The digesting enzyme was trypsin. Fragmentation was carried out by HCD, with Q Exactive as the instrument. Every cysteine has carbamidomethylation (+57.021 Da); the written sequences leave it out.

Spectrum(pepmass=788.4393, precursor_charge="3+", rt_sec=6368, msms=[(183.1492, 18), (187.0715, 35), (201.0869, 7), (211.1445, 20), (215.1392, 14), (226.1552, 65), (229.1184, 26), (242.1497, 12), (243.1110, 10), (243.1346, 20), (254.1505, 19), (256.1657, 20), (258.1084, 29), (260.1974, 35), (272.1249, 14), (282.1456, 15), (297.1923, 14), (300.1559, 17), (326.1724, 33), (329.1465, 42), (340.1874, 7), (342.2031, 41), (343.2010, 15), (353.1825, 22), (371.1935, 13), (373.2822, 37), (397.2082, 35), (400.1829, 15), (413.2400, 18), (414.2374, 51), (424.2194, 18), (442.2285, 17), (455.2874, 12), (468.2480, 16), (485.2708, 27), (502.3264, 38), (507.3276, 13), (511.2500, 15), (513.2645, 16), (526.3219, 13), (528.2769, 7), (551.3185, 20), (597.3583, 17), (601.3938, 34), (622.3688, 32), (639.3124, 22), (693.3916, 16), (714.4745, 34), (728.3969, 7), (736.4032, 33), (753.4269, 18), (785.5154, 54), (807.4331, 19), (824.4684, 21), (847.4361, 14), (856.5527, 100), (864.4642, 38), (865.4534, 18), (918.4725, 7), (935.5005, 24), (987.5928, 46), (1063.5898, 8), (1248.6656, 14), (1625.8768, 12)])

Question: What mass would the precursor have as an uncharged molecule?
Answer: By the relation M = (m/z − 1.00728) × 3, M is 2362.296 Da.

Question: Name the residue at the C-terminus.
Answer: K = lysine.

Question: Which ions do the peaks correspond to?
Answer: 242.1497 [internal GIA], 256.1657 [internal AAL], 258.1084 [internal AEG], 260.1974 [y2], 272.1249 [b3], 282.1456 [internal EGI-H2O], 297.1923 [internal APK], 300.1559 [internal EGI], 326.1724 [internal PLD], 329.1465 [b4], 342.2031 [internal LVE], 371.1935 [internal AEGI], 373.2822 [y3], 397.2082 [internal PLDA], 413.2400 [internal ALVE], 414.2374 [a5], 424.2194 [b5-H2O], 442.2285 [b5], 455.2874 [internal LVEL], 485.2708 [a6], 502.3264 [y4], 511.2500 [internal PLDAN], 513.2645 [b6], 551.3185 [internal PKPLD], 601.3938 [y5], 639.3124 [internal PLDANQ], 714.4745 [y6], 785.5154 [y7], 856.5527 [y8], 987.5928 [y9], 1063.5898 [b11], 1248.6656 [b13]

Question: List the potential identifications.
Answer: AAEGIAPKPLDANQMAALVELLK
ID confidence: confident, 99%
Other candidates: none found

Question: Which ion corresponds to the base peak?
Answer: You are looking at y8 at m/z 856.5527, which corresponds to the last 8 residues (AALVELLK), charge 1+.

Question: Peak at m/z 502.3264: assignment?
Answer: The ion y4 accounts for m/z 502.3264: the last 4 residues (ELLK), charge 1+.